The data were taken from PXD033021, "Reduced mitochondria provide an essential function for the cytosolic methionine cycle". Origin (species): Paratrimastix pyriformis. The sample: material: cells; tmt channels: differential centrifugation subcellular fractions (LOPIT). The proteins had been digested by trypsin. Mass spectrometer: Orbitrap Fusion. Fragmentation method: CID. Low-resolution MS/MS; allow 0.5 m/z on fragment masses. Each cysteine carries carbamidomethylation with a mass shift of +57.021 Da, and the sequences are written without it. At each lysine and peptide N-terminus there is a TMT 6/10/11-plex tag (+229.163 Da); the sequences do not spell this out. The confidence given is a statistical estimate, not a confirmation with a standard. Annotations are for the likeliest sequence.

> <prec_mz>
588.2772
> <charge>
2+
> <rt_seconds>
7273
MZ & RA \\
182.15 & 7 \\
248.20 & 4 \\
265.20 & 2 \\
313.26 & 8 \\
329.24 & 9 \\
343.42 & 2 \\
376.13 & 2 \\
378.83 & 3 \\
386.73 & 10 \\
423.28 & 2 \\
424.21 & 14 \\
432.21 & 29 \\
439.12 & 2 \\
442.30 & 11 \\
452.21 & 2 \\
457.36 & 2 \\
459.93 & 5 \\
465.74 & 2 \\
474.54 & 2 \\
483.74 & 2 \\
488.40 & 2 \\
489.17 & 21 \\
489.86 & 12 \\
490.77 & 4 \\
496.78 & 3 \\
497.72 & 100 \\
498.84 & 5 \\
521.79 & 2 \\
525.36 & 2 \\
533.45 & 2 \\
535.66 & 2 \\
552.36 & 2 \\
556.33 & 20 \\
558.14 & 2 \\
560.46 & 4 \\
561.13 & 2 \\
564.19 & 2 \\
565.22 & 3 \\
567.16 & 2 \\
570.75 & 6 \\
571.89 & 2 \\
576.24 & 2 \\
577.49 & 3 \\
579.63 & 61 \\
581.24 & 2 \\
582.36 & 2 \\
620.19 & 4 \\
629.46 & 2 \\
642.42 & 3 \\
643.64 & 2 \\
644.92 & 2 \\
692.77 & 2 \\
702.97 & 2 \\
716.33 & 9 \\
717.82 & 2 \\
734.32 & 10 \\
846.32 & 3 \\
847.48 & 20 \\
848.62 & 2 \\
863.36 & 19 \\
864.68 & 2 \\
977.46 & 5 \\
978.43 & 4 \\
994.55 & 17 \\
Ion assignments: 182.15 y1, 313.26 y2, 343.42 b1, 424.21 b2-H2O, 442.30 b2, 556.33 b3, 579.63 precursor-H2O^2+, 620.19 y4, 716.33 b4, 734.32 y5, 846.32 b5-NH3, 863.36 b5, 977.46 b6-NH3, 978.43 b6-NH3 M+1, 994.55 b6
Putative IDs:
  LVNCM(ox)MY: 0.70
  LVNCMM(ox)Y: 0.30
Organism: Paratrimastix pyriformis